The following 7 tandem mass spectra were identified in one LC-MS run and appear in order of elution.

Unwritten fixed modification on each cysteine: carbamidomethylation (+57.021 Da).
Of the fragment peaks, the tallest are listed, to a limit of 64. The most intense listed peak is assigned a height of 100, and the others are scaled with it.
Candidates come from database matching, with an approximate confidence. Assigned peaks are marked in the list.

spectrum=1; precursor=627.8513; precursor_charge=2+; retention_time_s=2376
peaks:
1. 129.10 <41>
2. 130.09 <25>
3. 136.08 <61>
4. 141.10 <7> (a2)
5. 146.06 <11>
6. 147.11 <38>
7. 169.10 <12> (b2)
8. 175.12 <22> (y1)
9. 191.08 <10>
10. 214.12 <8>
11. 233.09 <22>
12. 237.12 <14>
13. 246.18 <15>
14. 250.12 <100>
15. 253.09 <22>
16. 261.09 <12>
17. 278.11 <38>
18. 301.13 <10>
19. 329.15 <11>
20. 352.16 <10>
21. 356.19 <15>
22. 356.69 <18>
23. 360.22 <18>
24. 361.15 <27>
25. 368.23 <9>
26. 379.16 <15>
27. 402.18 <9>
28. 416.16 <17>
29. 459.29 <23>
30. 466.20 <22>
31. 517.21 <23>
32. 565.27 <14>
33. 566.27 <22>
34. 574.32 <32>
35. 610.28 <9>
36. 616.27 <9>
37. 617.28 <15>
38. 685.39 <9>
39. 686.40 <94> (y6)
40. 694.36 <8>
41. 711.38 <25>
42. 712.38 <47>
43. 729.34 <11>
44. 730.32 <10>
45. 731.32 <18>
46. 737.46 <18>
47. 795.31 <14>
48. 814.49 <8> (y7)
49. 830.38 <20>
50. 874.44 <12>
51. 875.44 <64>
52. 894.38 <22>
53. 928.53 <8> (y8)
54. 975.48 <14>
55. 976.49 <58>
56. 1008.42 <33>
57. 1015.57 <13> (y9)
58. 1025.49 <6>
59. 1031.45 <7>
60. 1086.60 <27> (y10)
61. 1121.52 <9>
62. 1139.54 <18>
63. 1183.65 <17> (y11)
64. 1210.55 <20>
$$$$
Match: APASNKPPVFAR
How sure: very likely, 90%
Mass error: -0.0 ppm
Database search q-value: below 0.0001
Further peaks fit a co-eluting peptide: NYTYHDVNVK (2+, m/z 626.80): y1 147.11, y2 246.18, b2 278.11, y3 360.22, b3 379.16, y4 459.29, y5 574.32, y6 711.38, y7 874.44

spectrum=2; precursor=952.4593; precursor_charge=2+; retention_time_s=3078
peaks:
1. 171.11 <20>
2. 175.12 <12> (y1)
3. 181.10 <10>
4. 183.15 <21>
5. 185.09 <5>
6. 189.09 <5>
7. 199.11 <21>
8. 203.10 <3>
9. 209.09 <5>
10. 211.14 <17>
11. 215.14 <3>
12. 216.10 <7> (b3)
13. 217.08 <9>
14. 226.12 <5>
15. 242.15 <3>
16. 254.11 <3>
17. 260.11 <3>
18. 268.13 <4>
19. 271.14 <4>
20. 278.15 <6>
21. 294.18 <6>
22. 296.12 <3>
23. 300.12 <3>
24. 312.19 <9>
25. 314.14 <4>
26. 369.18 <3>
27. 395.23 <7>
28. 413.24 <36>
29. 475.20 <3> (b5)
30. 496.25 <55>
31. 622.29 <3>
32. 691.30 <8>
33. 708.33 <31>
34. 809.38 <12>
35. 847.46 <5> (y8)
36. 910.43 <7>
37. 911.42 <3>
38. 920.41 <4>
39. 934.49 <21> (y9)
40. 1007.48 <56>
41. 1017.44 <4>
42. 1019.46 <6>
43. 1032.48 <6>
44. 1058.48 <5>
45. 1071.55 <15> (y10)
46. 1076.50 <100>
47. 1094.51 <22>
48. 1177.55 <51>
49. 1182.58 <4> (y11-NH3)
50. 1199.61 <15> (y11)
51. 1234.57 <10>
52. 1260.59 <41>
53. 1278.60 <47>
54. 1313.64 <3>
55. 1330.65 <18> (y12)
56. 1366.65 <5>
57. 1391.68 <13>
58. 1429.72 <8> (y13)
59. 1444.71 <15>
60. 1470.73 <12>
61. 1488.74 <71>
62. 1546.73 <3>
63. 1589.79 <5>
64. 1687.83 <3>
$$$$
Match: SAGMQVMQHSATNTATLR
How sure: very likely, 90%
Mass error: +0.0 ppm
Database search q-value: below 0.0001
Protein match: Cilia- and flagella-associated protein 206 (g.25793, A0A1B6G3D0)

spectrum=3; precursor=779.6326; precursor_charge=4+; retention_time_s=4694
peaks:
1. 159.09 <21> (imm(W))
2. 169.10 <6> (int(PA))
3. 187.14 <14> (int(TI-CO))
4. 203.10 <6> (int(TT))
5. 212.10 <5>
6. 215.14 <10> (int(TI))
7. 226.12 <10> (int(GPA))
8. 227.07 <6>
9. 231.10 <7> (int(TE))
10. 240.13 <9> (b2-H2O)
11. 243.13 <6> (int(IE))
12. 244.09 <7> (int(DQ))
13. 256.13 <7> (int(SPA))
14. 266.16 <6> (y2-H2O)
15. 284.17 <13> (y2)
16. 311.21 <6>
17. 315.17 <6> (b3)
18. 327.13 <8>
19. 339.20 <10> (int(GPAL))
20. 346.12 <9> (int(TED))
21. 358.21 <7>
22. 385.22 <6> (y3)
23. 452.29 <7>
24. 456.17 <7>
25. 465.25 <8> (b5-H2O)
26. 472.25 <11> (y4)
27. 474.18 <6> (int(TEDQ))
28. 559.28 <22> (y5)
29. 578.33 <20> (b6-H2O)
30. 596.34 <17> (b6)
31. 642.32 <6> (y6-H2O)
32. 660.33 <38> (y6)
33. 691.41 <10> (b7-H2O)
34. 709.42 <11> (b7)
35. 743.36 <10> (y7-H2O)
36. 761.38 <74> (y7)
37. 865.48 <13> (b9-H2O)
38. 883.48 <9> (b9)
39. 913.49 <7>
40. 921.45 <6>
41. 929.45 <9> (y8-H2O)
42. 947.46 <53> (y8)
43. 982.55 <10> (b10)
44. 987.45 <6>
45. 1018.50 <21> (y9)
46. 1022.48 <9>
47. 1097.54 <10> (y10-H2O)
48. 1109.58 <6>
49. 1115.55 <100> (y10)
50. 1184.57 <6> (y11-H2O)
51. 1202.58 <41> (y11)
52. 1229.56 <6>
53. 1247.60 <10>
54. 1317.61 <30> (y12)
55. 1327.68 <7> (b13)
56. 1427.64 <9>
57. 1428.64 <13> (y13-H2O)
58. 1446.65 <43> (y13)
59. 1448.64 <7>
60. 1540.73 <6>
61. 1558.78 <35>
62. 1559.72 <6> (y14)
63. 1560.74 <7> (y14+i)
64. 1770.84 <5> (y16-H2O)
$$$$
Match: EKGPALLSSVTEDQTIEDSPAWTTSSTHK
How sure: near certain, 99%
Mass error: +0.6 ppm
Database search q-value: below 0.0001
Protein match: Uncharacterized protein (g.19950, A0A1B6F1Q0)

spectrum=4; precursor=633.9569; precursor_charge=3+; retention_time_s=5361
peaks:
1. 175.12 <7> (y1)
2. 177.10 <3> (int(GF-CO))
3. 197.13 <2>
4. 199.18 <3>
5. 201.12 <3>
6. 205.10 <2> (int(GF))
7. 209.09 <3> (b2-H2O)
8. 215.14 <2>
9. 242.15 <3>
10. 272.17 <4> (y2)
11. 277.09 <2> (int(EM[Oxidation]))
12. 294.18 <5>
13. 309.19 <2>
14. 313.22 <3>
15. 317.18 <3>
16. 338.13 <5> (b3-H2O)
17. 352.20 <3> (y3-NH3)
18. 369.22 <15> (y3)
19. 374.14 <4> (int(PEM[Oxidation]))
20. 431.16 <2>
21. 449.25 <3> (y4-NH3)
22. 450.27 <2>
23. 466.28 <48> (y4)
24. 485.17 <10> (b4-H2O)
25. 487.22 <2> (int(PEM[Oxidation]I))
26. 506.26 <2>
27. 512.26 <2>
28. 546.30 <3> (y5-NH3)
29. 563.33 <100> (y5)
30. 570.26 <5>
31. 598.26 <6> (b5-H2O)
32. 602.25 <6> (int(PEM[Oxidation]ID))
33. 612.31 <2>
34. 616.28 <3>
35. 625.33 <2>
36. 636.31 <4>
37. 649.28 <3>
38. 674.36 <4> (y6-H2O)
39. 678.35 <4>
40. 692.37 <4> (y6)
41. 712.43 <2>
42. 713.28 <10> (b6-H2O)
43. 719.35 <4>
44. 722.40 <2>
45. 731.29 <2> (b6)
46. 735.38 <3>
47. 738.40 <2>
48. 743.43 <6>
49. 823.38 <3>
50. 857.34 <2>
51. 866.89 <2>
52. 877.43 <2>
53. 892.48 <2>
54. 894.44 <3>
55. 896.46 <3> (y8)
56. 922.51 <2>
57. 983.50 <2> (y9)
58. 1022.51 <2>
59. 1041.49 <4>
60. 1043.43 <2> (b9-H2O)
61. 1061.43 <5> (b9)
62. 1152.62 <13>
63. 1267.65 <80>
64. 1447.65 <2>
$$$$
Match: EPEM[Oxidation]IDWSGFEPPPPR
How sure: near certain, 99%
Mass error: -1.1 ppm
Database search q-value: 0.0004
Protein match: Uncharacterized protein (g.33582, A0A1B6FRK8)

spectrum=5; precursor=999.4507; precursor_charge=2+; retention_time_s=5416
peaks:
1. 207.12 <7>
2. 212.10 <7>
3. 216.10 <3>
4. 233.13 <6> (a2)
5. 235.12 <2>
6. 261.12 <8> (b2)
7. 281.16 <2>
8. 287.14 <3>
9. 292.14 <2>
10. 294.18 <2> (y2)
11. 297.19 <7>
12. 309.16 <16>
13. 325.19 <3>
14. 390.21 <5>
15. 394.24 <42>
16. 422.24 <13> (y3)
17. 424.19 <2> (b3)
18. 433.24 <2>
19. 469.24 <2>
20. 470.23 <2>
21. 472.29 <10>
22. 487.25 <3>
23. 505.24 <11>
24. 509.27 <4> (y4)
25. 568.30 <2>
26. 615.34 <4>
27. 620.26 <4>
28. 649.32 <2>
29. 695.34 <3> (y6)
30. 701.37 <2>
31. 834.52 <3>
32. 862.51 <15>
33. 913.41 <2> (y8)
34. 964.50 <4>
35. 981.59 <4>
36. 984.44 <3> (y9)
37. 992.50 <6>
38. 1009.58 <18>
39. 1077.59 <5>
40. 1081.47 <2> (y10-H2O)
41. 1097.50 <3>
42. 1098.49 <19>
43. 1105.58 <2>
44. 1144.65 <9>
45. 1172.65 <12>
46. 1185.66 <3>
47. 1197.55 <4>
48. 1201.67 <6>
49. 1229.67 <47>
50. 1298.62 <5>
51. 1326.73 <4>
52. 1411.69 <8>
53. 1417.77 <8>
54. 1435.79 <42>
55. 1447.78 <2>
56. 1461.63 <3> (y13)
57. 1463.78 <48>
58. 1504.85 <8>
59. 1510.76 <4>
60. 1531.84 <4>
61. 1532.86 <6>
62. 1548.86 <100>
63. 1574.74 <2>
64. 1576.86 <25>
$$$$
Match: YPYLSFQDASMGESQFK
How sure: very likely, 90%
Mass error: -0.4 ppm
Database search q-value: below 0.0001
Protein match: protein-tyrosine-phosphatase (g.37799, A0A1B6FLS9)

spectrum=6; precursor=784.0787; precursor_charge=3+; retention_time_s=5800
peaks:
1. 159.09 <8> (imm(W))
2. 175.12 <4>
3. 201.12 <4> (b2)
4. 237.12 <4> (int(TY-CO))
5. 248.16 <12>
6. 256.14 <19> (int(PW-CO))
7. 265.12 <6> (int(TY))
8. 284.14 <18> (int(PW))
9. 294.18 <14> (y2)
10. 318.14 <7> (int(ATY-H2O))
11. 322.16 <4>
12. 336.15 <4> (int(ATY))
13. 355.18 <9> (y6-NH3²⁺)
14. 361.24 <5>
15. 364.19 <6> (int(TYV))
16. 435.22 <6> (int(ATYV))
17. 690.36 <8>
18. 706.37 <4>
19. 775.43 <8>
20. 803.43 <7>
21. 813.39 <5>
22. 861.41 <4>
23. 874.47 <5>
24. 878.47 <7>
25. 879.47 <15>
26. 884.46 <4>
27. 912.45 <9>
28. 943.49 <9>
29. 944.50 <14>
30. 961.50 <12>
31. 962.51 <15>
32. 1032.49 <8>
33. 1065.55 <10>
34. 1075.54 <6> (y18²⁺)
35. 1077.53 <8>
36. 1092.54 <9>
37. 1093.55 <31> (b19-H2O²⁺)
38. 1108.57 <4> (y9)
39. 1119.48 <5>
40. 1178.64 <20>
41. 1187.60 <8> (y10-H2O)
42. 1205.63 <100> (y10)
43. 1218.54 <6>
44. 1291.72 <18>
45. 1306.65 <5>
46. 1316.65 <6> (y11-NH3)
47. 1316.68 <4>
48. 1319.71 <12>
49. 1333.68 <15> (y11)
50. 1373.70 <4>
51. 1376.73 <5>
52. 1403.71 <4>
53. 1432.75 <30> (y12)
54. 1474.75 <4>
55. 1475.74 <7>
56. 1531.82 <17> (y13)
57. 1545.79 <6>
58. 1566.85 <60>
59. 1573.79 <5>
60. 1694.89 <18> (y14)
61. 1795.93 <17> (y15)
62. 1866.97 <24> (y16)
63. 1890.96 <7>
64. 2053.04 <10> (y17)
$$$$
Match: LSPWATYVVQPPREEGFVFK
How sure: near certain, 99%
Mass error: -0.6 ppm
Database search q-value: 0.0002
Protein match: 1,4-alpha-glucan branching enzyme (g.36444, A0A1B6GZP8)
Further peaks fit a co-eluting peptide: RIEQYIASMLLTK (2+, m/z 783.44): y2 248.16, y3 361.24, b5 690.36, b6 803.43, b7 874.47, b8 961.50, b9 1092.54

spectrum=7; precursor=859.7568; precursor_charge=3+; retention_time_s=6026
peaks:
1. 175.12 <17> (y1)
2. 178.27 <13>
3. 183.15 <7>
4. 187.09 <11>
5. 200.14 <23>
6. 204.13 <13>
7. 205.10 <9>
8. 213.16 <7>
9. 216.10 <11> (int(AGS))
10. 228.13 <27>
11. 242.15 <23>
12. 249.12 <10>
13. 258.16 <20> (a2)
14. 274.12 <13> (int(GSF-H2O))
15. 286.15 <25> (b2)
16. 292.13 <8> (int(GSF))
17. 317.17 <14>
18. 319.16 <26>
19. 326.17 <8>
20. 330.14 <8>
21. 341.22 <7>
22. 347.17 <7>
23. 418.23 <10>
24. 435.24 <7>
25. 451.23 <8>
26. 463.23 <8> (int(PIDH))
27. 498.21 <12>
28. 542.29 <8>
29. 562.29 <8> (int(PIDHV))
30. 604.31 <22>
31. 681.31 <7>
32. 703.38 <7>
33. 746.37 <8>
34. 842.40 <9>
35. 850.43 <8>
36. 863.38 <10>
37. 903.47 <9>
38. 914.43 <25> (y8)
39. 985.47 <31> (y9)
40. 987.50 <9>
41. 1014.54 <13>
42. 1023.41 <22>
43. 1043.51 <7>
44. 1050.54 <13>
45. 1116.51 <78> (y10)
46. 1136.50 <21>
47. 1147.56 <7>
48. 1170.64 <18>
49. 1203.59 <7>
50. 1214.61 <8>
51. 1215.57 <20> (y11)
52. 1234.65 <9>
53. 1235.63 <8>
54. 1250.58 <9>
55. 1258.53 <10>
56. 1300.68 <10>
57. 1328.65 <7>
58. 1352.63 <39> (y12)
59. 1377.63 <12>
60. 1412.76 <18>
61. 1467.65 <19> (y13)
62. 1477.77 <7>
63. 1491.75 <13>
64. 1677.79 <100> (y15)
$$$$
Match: VWATNSQLPIDHVMAGSFETAFR
How sure: very likely, 90%
Mass error: +0.1 ppm
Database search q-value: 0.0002
Protein match: Coatomer subunit alpha (g.24766, A0A1B6F2D3)

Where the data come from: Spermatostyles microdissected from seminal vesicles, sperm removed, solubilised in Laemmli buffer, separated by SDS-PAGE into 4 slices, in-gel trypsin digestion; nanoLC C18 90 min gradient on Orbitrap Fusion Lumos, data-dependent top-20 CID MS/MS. Experimental condition: organism: Cuerna striata; material: spermatostyles (pooled from several males); extract: SDS-PAGE gel slice, in-gel tryptic digest; fraction: gel slice 2. Proteins were cut into peptides with trypsin. Acquisition instrument: Orbitrap Fusion Lumos.